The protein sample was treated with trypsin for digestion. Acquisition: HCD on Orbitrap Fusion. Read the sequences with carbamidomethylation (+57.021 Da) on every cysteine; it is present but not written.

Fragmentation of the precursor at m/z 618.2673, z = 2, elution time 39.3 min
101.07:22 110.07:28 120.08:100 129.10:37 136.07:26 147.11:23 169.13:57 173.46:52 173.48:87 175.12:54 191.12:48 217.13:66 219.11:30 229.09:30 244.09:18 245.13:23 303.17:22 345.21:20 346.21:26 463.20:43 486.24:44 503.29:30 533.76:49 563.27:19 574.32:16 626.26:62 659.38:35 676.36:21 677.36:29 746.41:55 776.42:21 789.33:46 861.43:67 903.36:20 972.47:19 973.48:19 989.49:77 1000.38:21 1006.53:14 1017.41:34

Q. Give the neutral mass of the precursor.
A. The calculation (m/z − 1.00728) × 2 returns 1234.520 Da.

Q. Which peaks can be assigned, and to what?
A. 175.12 = y1, 303.17 = y2, 463.20 = y3, 626.26 = y4, 789.33 = y5, 1017.41 = y7, 219.11 = b2, 1000.38 = y7-NH3, 191.12 = a2, 101.07 = Imm-Q, 120.08 = Imm-F, 136.07 = Imm-Y

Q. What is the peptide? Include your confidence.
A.
1. FANNYYCQR: 0.99

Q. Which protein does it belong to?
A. NADH dehydrogenase [ubiquinone] 1 alpha subcomplex subunit 7 (ROHU_037251, A0A498LW32), residues 109 to 117; it is shared, with other genes numbering 1.

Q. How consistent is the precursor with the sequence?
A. +0.9 ppm, based on a calculated m/z of 618.2667.

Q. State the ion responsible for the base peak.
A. The m/z 120.08 peak is Imm-F, meaning the immonium ion of phenylalanine.